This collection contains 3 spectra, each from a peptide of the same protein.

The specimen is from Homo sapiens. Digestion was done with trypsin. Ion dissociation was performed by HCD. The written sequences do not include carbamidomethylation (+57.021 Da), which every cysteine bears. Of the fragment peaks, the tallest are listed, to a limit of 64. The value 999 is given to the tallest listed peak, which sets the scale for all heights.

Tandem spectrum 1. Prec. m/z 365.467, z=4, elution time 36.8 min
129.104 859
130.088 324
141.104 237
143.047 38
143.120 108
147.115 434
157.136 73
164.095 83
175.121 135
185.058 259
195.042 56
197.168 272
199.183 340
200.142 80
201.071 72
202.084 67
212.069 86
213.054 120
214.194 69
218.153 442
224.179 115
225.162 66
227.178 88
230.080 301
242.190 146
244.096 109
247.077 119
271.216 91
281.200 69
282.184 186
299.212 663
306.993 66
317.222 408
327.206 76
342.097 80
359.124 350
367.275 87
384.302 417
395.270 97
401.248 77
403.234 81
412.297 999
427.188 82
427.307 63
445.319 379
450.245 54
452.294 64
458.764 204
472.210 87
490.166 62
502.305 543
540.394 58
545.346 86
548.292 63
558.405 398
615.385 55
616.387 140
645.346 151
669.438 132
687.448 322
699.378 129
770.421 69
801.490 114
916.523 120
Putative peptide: KLGLMDNEIKVAK, confident
Matched peaks: 129.104 = y1-H2O; 130.088 = y1-NH3; 141.104 = b3-H2O^2+; 147.115 = y1; 200.142 = y2-H2O; 202.084 = DN-CO internal; 214.194 = a2; 218.153 = y2; 224.179 = b2-H2O; 225.162 = b2-NH3; 230.080 = DN internal; 242.190 = b2; 244.096 = NE internal; 247.077 = MD internal; 271.216 = a3; 281.200 = b3-H2O; 282.184 = b3-NH3; 299.212 = b3; 317.222 = y3; 359.124 = DNE internal; 384.302 = a4; 395.270 = b4-NH3; 401.248 = y7^2+; 412.297 = b4; 427.307 = y4-H2O; 445.319 = y4; 458.764 = y8^2+; 472.210 = DNEI internal; 490.166 = MDNE internal; 558.405 = y5; 669.438 = y6-H2O; 687.448 = y6; 801.490 = y7; 916.523 = y8

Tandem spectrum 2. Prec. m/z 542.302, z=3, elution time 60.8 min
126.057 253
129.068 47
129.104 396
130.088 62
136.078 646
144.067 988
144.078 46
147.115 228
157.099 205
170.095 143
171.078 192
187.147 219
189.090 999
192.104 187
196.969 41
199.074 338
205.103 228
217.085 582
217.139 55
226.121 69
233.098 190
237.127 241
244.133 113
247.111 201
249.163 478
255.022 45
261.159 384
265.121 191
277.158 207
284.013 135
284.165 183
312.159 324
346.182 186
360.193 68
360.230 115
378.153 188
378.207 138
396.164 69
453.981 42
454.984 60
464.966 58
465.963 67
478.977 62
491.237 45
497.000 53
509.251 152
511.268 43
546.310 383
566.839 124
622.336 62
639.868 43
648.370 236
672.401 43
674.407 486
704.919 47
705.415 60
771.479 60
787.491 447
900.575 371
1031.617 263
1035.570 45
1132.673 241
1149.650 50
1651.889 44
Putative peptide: DTLYTMLIKWVNK, confident
Matched peaks: 129.104 = y1-H2O; 130.088 = y1-NH3; 136.078 = imm(Y); 147.115 = y1; 189.090 = a2; 199.074 = b2-H2O; 205.103 = TM-CO internal; 217.085 = b2; 233.098 = TM internal; 237.127 = YT-CO internal; 244.133 = y2-NH3; 247.111 = YT-H2O internal; 249.163 = LY-CO internal; 261.159 = y2; 265.121 = YT internal; 277.158 = LY internal; 312.159 = b3-H2O; 346.182 = TML internal; 360.230 = y3; 378.153 = YTM-H2O internal; 378.207 = TLY internal; 396.164 = YTM internal; 509.251 = LYTM internal; 546.310 = y4; 566.839 = y9^2+; 648.370 = y10^2+; 674.407 = y5; 704.919 = y11^2+; 705.415 = y11^2+ isotope; 787.491 = y6; 900.575 = y7; 1031.617 = y8; 1132.673 = y9

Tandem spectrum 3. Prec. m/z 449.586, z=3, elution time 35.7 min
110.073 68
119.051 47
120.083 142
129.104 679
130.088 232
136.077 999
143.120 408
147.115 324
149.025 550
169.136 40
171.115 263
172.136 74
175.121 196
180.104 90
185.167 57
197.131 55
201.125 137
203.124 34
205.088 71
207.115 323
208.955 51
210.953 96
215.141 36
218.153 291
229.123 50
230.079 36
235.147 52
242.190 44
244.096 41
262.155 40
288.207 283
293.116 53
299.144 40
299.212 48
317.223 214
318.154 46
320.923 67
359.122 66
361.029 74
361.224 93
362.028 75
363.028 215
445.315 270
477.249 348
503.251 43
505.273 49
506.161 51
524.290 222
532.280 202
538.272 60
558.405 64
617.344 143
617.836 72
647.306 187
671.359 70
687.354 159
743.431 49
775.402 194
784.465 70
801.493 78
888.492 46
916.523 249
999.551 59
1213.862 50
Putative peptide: LGLM[Oxidation]DNEIKVAK, confident
Matched peaks: 129.104 = y1-H2O; 130.088 = y1-NH3; 143.120 = a2; 147.115 = y1; 171.115 = b2; 201.125 = y2-NH3; 218.153 = y2; 299.212 = y3-H2O; 317.223 = y3; 318.154 = GLM[Oxidation] internal; 359.122 = DNE internal; 445.315 = y4; 506.161 = M[Oxidation]DNE internal; 532.280 = y9^2+; 558.405 = y5; 784.465 = y7-NH3; 801.493 = y7; 916.523 = y8

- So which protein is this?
  Tumor necrosis factor receptor superfamily member 10B (TNFRSF10B, O14763).

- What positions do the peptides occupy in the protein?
  KLGLMDNEIKVAK (360-372), LGLMDNEIKVAK (361-372), DTLYTMLIKWVNK (380-392).

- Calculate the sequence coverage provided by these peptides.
  They cover 26 of 440 residues (6%).